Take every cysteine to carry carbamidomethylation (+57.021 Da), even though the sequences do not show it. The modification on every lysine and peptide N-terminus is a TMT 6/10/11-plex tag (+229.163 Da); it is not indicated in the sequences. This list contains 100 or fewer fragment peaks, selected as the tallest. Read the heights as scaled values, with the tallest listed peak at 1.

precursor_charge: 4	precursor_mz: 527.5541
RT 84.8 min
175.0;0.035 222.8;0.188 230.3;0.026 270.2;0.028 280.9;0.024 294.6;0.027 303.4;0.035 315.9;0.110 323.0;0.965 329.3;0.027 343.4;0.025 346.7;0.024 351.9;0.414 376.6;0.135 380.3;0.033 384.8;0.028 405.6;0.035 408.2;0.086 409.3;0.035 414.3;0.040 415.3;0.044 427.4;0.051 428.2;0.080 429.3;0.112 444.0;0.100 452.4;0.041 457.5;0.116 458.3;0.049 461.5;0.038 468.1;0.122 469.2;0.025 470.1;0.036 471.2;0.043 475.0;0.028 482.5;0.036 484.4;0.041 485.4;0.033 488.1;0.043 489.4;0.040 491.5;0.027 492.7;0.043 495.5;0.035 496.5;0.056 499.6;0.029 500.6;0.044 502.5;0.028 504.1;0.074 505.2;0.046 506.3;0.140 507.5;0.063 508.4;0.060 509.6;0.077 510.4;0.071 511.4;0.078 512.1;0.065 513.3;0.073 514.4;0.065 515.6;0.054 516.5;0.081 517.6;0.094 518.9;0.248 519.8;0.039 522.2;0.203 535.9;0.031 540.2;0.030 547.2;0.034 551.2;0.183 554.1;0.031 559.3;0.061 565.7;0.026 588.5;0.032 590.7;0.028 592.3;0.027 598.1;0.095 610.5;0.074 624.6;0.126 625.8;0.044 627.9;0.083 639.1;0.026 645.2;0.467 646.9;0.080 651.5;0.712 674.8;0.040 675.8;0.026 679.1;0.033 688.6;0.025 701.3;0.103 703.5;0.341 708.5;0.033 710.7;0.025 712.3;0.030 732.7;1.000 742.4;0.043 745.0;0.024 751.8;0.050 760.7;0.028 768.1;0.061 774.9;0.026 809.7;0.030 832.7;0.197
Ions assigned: 222.8: y3²⁺; 323.0: y5²⁺; 703.5: y12²⁺; 351.9: b2²⁺; 408.2: b3²⁺; 522.2: b5²⁺; 551.2: b6²⁺; 624.6: b7²⁺; 732.7: b9²⁺; 832.7: b11²⁺; 645.2: b13³⁺
Top hit: KDLVEGFTDAEIRR
Estimated probability: 0.99
Next best: none
Modifications: only the fixed ones
Calculated mass: 2106.1839 Da
Precursor error: +1.6 ppm
Intensity explained: 44%
Cleavages seen: 8 of 13
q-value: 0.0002
Protein match: Chromodomain-helicase-DNA-binding protein 2 (CHD2, O14647)
Residues: 1125-1138

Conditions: Sample source (organism): Homo sapiens. Sample details: run type: fraction series; material: hiPSC-derived pancreatic endocrine cells and adult pancreatic islets (mixed in TMT pool); extract: basic pH reversed-phase peptide fraction. Enzymatic digestion was performed using trypsin. Data were collected with CID fragmentation on Orbitrap Fusion. MS2 resolution: low (0.5 m/z tolerance).